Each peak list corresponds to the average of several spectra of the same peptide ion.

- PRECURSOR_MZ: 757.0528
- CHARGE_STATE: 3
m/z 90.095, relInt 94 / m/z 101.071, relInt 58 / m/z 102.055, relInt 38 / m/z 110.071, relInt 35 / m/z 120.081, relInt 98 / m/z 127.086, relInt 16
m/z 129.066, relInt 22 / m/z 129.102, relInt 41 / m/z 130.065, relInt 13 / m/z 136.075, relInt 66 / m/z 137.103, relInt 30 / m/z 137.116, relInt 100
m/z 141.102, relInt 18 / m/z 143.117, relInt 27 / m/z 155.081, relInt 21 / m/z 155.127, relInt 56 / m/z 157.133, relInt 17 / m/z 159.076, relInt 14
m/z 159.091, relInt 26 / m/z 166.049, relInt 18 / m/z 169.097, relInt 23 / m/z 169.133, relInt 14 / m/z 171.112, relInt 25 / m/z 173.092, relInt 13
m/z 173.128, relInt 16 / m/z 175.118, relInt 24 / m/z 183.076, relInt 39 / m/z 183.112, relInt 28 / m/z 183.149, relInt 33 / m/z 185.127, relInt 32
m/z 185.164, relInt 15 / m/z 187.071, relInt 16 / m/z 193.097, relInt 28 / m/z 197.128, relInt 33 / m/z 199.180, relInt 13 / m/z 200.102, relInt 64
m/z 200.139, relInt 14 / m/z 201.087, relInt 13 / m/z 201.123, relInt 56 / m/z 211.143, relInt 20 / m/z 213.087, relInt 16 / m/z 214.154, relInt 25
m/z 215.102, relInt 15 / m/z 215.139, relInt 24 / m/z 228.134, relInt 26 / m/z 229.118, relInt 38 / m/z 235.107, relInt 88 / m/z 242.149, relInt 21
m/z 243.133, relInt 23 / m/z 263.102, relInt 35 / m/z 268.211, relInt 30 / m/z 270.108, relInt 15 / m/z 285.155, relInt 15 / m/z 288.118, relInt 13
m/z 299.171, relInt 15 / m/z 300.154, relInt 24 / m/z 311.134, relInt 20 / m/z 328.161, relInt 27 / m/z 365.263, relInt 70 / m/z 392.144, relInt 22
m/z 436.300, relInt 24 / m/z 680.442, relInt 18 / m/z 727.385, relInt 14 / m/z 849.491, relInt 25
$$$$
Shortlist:
1) DFEAQLASTETQVGNELAPLK(+8.01) [90%]
Modified residues: a heavy SILAC label on K21
Intensity explained: 33%
Bond coverage: 7 of 20
Protein's organism: Escherichia coli
Marked peaks:
Q immonium	101.07
E immonium	102.06
F immonium	120.08
y1-18	137.12
y1	155.13
a2	235.11
b2	263.10
y2	268.21
int QVG	285.16
y3	365.26
b3	392.14
y4	436.30
y8	849.49

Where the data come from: Sampled organism(s): Escherichia coli. The peptide ions were fragmented by HCD.